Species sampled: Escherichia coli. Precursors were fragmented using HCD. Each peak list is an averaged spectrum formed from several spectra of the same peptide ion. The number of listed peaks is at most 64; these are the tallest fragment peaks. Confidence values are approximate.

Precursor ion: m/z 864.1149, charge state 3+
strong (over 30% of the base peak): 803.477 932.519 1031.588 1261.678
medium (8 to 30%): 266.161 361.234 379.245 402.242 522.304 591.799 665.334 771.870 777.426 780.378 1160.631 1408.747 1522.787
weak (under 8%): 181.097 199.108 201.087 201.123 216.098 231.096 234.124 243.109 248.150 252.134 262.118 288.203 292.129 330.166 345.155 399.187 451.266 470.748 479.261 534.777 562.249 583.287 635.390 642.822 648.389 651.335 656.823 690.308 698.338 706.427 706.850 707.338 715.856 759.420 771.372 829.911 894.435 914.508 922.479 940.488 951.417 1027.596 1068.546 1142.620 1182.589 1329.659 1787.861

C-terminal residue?
Arginine, R.

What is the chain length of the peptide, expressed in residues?
Residues: 22.

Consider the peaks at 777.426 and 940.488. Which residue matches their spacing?
The interval measures 163.062 and matches tyrosine (Y), residue mass 163.063.

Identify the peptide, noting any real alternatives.
#1 HKIPTAEYQNFTEVEPALAYLR, 99%

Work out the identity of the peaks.
181.10 = PT-H2O internal; 199.11 = PT internal; 201.09 = AE internal; 231.10 = TE internal; 234.12 = NF-CO internal; 243.11 = QN internal; 248.15 = b2-H2O; 262.12 = NF internal; 266.16 = b2; 288.20 = y2; 292.13 = YQ internal; 330.17 = TEV internal; 361.23 = b3-H2O; 379.25 = b3; 399.19 = PTAE internal; 402.24 = y7^2+; 451.27 = y3; 470.75 = b8^2+; 522.30 = y4; 534.78 = b9^2+; 562.25 = PTAEY internal; 583.29 = b10-NH3^2+; 591.80 = b10^2+; 635.39 = y5; 648.39 = b6; 656.82 = b11-NH3^2+; 665.33 = b11^2+; 690.31 = PTAEYQ internal; 706.43 = y6; 706.85 = b12-H2O^2+; 707.34 = b12-NH3^2+; 715.86 = b12^2+; 759.42 = b7-H2O; 771.37 = b13-H2O^2+; 771.87 = b13-NH3^2+; 777.43 = b7; 780.38 = b13^2+; 803.48 = y7; 829.91 = b14^2+; 894.44 = b15^2+; 914.51 = y8-H2O; 922.48 = b8-H2O; 932.52 = y8; 940.49 = b8; 1031.59 = y9; 1068.55 = b9; 1142.62 = y10-H2O; 1160.63 = y10; 1182.59 = b10; 1261.68 = y11; 1329.66 = b11; 1408.75 = y12; 1522.79 = y13; 1787.86 = b15

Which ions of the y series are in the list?
y2, y3, y4, y5, y6, y7, y8, y9, y10, y11, y12 and y13.

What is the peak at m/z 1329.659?
m/z 1329.659 is identified as b11, representing the first 11 residues (HKIPTAEYQNF), charge 1+.

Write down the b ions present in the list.
b2, b3, b6, b7, b8, b9, b10, b11, b12, b13, b14 and b15.

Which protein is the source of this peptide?
Phosphoribosylamine--glycine ligase (purD, P15640), residues 115 to 136.